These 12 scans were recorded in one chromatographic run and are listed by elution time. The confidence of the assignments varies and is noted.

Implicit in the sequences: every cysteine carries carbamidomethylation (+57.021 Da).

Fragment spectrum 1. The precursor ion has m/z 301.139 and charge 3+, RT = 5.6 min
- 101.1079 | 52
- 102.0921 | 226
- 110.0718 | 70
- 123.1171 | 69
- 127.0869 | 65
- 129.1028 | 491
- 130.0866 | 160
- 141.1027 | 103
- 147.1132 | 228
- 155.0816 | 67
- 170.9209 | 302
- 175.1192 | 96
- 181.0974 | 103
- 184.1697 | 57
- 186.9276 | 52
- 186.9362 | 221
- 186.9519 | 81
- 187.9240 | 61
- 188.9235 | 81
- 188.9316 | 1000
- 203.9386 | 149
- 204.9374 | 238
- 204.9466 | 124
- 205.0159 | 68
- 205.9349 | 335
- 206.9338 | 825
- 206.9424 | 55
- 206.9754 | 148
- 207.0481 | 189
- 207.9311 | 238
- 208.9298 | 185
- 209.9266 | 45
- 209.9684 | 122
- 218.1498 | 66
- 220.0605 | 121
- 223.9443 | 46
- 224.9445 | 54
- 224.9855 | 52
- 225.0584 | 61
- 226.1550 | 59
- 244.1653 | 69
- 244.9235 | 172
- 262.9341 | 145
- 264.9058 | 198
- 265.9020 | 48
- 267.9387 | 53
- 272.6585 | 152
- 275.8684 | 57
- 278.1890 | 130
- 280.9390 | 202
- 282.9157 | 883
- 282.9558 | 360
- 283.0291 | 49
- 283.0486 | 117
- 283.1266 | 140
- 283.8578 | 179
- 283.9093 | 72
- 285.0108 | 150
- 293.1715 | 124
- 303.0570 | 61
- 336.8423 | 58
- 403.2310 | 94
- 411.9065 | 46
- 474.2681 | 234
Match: none found

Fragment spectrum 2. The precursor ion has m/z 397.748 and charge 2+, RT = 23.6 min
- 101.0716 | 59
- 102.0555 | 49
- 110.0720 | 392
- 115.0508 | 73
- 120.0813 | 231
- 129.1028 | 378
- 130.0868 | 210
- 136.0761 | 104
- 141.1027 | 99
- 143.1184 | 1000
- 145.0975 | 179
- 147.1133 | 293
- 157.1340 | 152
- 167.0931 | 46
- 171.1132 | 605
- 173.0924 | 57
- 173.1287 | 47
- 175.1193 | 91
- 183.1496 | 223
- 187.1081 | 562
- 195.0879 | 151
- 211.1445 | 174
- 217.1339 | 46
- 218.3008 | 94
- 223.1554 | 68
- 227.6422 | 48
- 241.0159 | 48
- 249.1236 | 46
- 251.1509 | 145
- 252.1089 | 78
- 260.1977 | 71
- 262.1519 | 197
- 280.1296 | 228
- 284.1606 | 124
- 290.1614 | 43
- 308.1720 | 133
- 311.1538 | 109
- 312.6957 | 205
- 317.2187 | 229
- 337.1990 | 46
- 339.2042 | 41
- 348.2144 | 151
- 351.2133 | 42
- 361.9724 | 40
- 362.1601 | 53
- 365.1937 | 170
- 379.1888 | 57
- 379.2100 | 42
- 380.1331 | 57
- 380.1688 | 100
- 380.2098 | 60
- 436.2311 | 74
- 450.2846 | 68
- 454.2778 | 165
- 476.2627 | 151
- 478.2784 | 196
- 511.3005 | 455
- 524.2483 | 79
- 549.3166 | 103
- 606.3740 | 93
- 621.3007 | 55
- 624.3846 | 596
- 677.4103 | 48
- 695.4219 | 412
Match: VALGHGLK [very strong, 98%]
Peak identities:
147.11  y1
260.20  y2
317.22  y3
454.28  y4
227.64  y4++
511.30  y5
624.38  y6
312.70  y6++
695.42  y7
348.21  y7++
171.11  b2
478.28  b5
129.10  y1-H2O
130.09  y1-NH3
143.12  a2
450.28  a5
167.09  internal GH-CO
195.09  internal GH
252.11  internal GHG
308.17  internal LGH
365.19  internal LGHG
379.21  internal ALGH
110.07  imm(H)

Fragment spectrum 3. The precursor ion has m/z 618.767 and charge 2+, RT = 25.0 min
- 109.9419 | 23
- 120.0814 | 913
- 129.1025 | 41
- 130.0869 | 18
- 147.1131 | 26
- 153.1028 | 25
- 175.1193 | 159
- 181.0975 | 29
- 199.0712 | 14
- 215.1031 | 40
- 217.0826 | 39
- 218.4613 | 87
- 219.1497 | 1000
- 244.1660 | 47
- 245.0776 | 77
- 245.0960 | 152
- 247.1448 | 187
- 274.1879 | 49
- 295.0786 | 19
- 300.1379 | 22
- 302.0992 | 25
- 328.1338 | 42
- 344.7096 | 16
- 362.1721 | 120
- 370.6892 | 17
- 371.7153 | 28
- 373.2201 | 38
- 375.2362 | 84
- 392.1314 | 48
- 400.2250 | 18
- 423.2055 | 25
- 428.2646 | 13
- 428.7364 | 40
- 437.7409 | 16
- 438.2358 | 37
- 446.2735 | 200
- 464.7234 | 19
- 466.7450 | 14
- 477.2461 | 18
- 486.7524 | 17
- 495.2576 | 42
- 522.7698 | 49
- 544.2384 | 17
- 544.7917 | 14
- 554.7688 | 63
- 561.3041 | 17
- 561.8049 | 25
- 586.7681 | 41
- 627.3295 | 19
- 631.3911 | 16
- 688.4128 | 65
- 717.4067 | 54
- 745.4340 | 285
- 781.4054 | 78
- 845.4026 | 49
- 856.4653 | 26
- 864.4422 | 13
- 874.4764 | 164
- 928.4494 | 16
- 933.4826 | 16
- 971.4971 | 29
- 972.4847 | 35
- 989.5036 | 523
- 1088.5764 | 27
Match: no reliable match

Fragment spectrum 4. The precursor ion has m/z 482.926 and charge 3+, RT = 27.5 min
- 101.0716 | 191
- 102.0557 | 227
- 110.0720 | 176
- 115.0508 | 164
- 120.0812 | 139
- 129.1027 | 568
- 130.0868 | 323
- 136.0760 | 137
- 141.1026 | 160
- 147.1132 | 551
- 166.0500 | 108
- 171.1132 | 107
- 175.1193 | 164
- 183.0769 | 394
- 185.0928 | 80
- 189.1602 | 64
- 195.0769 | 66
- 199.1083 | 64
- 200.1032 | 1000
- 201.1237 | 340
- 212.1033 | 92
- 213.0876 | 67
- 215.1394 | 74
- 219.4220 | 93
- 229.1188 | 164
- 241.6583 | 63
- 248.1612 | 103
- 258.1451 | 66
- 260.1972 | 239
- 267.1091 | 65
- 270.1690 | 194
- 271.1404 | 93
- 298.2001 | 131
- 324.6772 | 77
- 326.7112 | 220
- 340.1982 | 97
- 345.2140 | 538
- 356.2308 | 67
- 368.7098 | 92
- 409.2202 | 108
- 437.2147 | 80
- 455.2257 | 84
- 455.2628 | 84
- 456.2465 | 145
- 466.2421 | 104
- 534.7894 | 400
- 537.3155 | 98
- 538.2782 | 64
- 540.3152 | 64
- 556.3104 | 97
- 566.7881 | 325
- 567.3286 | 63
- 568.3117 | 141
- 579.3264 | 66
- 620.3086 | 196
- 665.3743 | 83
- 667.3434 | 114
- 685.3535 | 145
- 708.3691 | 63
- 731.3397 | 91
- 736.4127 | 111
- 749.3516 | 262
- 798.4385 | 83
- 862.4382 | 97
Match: QTK[GG]LLEM[Oxidation]QPTK [very strong, 98%]
Peak identities:
147.11  y1
248.16  y2
345.21  y3
620.31  y5
749.35  y6
862.44  y7
129.10  y1-H2O
130.09  y1-NH3
455.26  y4-H2O
456.25  y4-NH3
556.31  y5-CH4SO
685.35  y6-CH4SO
731.34  y6-H2O
798.44  y7-CH4SO
212.10  b2-H2O
213.09  b2-NH3
455.23  b3-NH3
567.33  b4-H2O
568.31  b4-NH3
101.07  a1
102.06  imm(E)

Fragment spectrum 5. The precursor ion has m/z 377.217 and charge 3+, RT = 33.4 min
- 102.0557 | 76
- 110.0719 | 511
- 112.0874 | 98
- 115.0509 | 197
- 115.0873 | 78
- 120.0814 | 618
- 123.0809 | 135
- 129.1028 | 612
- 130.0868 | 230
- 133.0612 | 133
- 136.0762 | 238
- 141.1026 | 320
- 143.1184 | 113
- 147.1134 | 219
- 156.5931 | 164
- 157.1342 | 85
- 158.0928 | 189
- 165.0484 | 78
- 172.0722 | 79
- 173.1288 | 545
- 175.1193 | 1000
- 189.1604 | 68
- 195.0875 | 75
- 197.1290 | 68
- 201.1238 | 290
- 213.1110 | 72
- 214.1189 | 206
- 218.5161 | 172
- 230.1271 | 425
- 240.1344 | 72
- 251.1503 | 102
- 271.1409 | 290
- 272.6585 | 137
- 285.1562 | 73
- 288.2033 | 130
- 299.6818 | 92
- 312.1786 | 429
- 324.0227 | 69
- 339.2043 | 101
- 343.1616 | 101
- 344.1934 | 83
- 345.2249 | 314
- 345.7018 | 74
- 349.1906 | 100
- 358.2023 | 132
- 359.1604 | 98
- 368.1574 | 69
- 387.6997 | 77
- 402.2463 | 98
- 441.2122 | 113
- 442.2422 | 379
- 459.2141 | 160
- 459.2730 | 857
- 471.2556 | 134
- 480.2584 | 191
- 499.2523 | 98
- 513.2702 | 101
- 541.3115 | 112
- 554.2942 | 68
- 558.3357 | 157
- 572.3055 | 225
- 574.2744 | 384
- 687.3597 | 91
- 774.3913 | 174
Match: TK[GG]DIVNGLR [very strong, 99%]
Peak identities:
175.12  y1
288.20  y2
345.22  y3
459.27  y4
558.34  y5
344.19  b2
572.31  b4
158.09  y1-NH3
442.24  y4-NH3
541.31  y5-NH3
441.21  b3-H2O
554.29  b4-H2O
271.14  internal VNG
285.16  internal NGL
471.26  internal K[GG]DI
112.09  imm(R-NH3)

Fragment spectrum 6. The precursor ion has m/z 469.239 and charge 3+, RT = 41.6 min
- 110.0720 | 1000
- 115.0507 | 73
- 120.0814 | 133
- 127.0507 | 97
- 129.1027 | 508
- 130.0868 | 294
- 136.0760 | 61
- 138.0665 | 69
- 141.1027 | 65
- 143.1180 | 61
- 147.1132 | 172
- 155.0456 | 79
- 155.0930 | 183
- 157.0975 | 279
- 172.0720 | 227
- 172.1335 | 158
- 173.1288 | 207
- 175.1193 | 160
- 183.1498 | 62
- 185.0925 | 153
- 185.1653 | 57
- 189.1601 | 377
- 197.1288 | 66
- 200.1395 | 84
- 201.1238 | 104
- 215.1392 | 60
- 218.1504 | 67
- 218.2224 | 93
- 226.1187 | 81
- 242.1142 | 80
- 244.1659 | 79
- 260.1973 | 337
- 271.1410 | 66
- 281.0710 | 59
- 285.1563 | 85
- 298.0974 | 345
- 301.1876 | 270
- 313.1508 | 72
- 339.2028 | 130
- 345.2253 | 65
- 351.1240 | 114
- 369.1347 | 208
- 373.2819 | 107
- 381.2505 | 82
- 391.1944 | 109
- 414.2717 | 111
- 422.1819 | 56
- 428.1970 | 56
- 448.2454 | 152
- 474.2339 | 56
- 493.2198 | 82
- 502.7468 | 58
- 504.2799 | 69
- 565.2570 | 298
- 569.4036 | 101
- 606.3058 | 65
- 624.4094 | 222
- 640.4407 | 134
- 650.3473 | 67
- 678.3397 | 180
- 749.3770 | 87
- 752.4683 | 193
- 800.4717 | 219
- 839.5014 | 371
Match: GNVIEK[GG]M[Oxidation]LTDR [very weak, 35%]; or something unlisted [moderate, 65%]
Peak identities:
175.12  y1
391.19  y3
504.28  y4
172.07  b2
271.14  b3
502.75  y7-H2O++
155.05  b2-NH3

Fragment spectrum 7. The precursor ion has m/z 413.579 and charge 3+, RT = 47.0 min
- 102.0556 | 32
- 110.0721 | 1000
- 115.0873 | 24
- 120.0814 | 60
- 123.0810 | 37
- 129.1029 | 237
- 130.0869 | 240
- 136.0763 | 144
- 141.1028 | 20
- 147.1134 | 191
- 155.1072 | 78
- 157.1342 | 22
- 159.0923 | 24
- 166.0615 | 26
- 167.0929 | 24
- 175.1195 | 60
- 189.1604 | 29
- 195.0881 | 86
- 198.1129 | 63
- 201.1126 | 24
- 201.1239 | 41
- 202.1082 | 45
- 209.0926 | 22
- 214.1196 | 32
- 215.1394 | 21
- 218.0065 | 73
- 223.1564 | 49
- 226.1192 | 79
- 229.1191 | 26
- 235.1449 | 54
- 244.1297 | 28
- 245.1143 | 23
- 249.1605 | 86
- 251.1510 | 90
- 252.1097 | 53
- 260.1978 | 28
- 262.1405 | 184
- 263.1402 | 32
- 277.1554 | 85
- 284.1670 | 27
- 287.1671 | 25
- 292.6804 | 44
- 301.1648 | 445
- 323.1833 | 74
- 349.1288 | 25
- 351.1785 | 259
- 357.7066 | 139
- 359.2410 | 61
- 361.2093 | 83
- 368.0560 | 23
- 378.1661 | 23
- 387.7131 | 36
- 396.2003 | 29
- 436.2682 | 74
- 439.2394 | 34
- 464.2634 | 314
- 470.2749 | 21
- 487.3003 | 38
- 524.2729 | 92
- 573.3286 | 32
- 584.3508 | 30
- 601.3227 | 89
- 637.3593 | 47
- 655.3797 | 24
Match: LK[GG]VEAPQALR [moderate, 75%]; or something unlisted [very weak, 25%]
Peak identities:
175.12  y1
359.24  y3
487.30  y4
292.68  y5++
655.38  b5
470.27  y4-NH3
284.17  y5-NH3++
102.06  imm(E)

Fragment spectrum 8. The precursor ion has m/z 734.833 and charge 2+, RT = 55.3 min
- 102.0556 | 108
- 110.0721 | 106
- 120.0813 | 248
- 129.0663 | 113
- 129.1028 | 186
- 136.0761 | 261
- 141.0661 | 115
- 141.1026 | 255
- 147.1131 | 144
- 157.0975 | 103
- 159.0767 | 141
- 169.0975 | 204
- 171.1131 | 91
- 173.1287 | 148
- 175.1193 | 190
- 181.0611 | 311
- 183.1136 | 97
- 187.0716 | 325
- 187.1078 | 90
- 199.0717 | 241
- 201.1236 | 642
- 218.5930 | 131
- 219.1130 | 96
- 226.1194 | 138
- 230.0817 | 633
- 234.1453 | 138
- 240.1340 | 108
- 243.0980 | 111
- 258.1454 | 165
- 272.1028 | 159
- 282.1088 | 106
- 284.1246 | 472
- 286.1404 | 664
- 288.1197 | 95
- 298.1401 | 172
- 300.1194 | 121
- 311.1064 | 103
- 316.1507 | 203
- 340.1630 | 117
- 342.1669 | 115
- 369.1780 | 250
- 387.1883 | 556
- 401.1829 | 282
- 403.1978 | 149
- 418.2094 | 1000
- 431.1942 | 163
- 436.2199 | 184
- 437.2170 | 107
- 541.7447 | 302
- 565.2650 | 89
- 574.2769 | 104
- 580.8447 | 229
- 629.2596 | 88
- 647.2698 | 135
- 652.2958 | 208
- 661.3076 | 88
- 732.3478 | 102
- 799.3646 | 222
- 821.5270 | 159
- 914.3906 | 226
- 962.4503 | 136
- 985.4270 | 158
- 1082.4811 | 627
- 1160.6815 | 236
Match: unassigned

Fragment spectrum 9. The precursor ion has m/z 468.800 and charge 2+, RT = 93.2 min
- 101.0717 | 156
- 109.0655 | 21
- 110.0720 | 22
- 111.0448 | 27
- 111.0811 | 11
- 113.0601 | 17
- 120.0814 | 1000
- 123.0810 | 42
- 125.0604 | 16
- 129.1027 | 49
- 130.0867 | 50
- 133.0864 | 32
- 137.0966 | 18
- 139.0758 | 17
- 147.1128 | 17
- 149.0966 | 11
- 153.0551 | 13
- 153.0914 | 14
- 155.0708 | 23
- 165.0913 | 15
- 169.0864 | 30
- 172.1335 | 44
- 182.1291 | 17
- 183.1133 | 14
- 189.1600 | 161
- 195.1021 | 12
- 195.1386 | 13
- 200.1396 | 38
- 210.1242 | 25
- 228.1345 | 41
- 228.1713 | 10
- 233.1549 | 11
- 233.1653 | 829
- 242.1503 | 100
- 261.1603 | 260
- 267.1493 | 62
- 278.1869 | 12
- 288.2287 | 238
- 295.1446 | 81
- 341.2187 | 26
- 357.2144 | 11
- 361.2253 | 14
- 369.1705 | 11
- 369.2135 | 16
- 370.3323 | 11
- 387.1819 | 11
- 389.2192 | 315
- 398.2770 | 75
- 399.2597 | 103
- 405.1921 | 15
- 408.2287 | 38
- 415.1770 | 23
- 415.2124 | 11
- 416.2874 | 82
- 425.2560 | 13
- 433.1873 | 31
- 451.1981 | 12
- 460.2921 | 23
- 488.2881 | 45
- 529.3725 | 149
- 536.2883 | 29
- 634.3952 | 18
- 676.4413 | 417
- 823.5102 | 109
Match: no reliable match

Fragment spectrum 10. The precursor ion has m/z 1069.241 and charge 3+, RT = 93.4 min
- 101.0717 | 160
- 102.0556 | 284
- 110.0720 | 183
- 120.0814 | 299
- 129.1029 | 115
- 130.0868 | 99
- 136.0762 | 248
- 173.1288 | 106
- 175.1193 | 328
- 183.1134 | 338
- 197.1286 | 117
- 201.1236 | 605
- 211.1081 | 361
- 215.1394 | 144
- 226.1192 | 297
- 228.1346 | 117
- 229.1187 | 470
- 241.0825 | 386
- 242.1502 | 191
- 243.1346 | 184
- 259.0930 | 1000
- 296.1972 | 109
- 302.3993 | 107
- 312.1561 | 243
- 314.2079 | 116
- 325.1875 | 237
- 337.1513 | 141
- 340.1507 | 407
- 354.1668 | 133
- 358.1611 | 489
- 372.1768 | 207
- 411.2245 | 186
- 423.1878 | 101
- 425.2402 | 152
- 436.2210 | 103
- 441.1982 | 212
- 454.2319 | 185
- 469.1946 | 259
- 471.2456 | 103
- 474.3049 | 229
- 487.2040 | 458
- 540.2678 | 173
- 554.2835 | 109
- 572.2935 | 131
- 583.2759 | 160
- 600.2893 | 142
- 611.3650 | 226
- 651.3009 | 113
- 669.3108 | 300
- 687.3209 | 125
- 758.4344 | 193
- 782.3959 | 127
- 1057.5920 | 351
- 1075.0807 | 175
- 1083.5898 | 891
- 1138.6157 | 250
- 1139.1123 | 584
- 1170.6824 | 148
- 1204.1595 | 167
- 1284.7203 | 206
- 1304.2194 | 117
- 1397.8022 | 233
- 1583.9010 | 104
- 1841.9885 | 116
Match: no confident match

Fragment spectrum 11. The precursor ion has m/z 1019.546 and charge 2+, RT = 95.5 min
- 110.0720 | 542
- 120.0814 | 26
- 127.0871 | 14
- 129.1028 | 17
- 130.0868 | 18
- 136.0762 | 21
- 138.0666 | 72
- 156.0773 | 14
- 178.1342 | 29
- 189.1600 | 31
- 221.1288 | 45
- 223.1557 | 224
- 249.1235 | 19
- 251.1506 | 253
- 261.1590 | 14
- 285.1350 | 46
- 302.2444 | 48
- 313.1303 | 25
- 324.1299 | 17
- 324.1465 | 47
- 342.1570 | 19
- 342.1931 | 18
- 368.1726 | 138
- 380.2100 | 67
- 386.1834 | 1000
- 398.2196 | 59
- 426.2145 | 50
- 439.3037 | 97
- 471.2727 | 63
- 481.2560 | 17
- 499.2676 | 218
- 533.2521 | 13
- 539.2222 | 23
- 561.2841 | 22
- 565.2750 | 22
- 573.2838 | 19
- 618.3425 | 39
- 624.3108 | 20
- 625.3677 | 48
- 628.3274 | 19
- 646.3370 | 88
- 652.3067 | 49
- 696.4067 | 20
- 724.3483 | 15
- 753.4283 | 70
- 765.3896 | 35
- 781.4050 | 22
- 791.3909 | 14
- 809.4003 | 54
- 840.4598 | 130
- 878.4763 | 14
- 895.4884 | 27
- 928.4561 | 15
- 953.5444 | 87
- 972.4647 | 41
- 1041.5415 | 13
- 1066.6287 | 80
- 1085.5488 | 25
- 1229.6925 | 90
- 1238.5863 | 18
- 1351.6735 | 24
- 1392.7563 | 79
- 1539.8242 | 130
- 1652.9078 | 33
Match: unidentified

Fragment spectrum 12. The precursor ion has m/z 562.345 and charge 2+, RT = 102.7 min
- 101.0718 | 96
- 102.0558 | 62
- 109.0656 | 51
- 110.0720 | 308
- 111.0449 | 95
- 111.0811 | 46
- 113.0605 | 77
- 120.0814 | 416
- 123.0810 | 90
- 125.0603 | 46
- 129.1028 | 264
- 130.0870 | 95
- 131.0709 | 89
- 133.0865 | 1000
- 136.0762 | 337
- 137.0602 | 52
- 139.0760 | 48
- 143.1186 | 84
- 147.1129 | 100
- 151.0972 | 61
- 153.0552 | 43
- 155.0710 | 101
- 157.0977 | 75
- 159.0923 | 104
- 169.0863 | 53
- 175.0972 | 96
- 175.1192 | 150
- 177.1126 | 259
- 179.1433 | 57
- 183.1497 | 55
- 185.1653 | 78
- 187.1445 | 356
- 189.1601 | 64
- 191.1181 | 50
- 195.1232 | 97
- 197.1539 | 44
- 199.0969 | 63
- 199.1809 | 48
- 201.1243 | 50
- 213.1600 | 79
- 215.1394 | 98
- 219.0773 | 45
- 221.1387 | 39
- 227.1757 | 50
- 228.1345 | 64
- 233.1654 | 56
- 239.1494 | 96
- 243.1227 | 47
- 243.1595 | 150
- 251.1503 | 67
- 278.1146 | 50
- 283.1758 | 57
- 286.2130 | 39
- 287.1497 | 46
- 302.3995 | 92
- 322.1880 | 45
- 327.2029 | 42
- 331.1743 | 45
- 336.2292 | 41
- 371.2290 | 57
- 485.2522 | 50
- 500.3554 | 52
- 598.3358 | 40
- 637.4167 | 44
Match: unassigned

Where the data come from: The origin of the sample is Homo sapiens. The study develops a data-independent acquisition workflow for antibody-enriched diGly (ubiquitin remnant) peptides and applies it to TNF signaling and the circadian ubiquitinome in human cell lines. Recorded for this sample: strain: U2OS; material: cells; treatment: MG132 (proteasome inhibitor); dose: 10 µM; time: 4 h; medium: DMEM with 10% fetal bovine serum; extract: diGly (K-ε-GG) antibody enrichment; fraction: pool P1. The digesting enzyme was trypsin. Spectra were acquired by HCD fragmentation; the instrument was Q Exactive.